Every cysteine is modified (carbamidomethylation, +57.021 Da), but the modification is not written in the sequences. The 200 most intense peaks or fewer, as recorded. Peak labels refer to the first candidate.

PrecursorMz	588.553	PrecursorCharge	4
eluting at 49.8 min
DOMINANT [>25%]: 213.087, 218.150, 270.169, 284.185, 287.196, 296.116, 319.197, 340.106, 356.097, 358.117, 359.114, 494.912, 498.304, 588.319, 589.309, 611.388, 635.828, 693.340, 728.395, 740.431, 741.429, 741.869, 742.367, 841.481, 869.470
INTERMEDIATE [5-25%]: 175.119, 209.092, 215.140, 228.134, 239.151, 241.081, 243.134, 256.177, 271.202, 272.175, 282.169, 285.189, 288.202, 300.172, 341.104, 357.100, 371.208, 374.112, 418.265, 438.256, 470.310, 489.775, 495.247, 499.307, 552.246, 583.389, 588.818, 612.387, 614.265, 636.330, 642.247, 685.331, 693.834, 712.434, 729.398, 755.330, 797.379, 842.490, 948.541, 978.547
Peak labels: 218.150 y2, 319.197 y3, 418.265 y4, 728.395 y6, 841.481 y7, 978.547 y8, 489.775 y8(2+), 635.828 y10(2+), 693.340 y11(2+), 741.869 y12(2+), 494.912 y12(3+), 256.177 b2, 498.304 b4, 611.388 b5, 740.431 b6, 869.470 b7, 797.379 y13-H2O(2+), 239.151 b2-NH3, 470.310 a4, 583.389 a5, 712.434 a6, 213.087 PD internal, 215.140 LE-CO internal, 243.134 LE internal, 642.247 PDYEH internal, 755.330 PDYEHI internal, 495.247 y12(3+)+i, 499.307 b4+i, 612.387 b5+i, 636.330 y10(2+)+i, 729.398 y6+i, 741.429 b6+i, 742.367 y12(2+)+i, 842.490 y7+i
Proposed peptides:
* VRLELEEPDYEHIFYVTAK (prob. 99%)
Modified residues: none
Calculated mass: 2350.1845 Da
Share of listed intensity explained: 56%
Backbone bonds with an ion: 13 of 18
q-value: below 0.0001
From protein: Glu/Leu/Phe/Val dehydrogenase family protein (MXAN_4327, Q1D4C2)
Position in protein: 33-51
Observed mass: 2350.183 Da
Stretches of unproven order: V1-R2, L3-E4, Y10-E11, F14-Y15, A18-K19

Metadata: The sample is from Myxococcus xanthus DK 1622. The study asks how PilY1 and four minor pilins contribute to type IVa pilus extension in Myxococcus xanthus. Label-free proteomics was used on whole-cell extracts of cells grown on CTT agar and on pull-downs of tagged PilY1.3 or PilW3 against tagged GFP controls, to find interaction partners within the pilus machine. Recorded for this sample: strain: DK1622 derivative. The enzyme used for digestion was trypsin. The mass spectrometer used for acquisition was Q Exactive.